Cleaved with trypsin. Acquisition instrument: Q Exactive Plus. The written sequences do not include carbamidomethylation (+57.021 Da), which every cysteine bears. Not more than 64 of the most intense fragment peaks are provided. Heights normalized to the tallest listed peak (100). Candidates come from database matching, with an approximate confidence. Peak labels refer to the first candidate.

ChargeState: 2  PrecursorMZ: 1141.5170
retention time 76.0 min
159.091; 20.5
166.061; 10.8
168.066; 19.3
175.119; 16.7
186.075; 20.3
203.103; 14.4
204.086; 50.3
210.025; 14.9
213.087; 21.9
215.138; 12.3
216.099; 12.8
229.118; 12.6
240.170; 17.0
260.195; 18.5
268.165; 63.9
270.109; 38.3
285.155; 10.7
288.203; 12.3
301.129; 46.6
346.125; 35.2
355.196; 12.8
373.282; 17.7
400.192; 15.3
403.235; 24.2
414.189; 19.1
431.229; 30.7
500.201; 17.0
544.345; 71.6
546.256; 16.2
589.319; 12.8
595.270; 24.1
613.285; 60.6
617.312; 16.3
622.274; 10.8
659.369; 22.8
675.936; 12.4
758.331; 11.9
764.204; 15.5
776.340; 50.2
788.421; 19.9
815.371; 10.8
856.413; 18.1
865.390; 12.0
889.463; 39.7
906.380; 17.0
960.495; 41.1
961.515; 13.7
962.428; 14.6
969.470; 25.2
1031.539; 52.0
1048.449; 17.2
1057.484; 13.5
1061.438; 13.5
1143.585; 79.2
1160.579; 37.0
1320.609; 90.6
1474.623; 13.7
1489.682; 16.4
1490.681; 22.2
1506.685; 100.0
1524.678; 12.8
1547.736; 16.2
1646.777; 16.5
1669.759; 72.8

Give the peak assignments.
260.20 y2 +IK; 373.28 y3 +L; 544.35 y5 +GN; 659.37 y6 +D; 788.42 y7 +E; 889.46 y8 +T; 960.50 y9 +A; 1031.54 y10 +A; 1160.58 y11 +E; 1320.61 y12 +C; 1506.69 y13 +W; 1669.76 y14 +Y; 346.13 b3 +TED; 500.20 b5 +PG; 613.29 b6 +L; 776.34 b7 +Y; 962.43 b8 +W; 1489.68 y13-NH3; 213.09 b2-H2O; 595.27 b6-H2O; 758.33 b7-H2O; 203.10 a2; 268.17 internal PGL; 270.11 internal DPG; 285.16 internal GNL; 431.23 internal PGLY; 617.31 internal PGLYW; 159.09 imm. W; 1490.68 y13-NH3 M+1

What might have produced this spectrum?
{"TEDPGLYWCEAATEDGNLIK": 0.99}

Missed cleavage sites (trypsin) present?
None present.

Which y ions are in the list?
y2, y3, y5, y6, y7, y8, y9, y10, y11, y12, y13 and y14.

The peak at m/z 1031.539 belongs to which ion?
m/z 1031.539, ion y10, the last 10 residues (AATEDGNLIK), charge 1+.